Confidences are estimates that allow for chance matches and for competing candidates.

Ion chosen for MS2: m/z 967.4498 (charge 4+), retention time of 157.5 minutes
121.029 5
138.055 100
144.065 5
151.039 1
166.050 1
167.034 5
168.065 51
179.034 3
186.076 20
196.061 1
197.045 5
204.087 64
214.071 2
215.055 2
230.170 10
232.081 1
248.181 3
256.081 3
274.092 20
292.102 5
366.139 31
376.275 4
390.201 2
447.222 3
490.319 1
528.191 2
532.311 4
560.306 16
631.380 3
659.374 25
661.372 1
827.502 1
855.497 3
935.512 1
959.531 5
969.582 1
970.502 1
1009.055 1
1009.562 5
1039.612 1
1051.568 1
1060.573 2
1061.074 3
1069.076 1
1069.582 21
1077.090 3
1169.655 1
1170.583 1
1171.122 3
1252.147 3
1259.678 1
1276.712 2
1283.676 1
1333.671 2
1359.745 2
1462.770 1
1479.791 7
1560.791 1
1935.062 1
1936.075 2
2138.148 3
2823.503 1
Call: [TMT6plex]-C[Carbamidomethyl]GLVPVLAENYNK[TMT6plex] carrying about 1931 Da of N-glycan of unsettled composition, taking the precursor as the M+1 isotope peak [90%]
Precursor neutral mass: 3865.770 Da
Peak labels:
mz,ion
138.055,ox HexNAc fragment
204.087,ox HexNAc
168.065,ox HexNAc-2H2O
366.139,ox HexHexNAc
659.374,b4
1069.582,Y1²⁺
186.076,ox HexNAc-H2O
560.306,b3
230.170,intact tag
144.065,ox HexNAc fragment
532.311,a3
376.275,y1
447.222,b2
2138.148,Y1
855.497,b6
1171.122,Y2²⁺
631.380,a4
1252.147,Y3²⁺
1276.712,y9
390.201,b1
1936.075,Y0 iso1
528.191,ox Hex2HexNAc
1259.678,y9-NH3
1039.612,b8
827.502,a6
490.319,y2
1935.062,Y0

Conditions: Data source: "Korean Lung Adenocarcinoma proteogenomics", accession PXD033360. Sample: Homo sapiens. Recorded for this sample: material: lung tissue; clinical group: never-smoker lung adenocarcinoma without EGFR or ALK alteration; extract: tryptic peptides, high-pH reversed-phase fraction, global proteome; fraction: 2. Proteolysis was carried out with trypsin. Spectra were acquired by HCD fragmentation; the instrument was Q Exactive.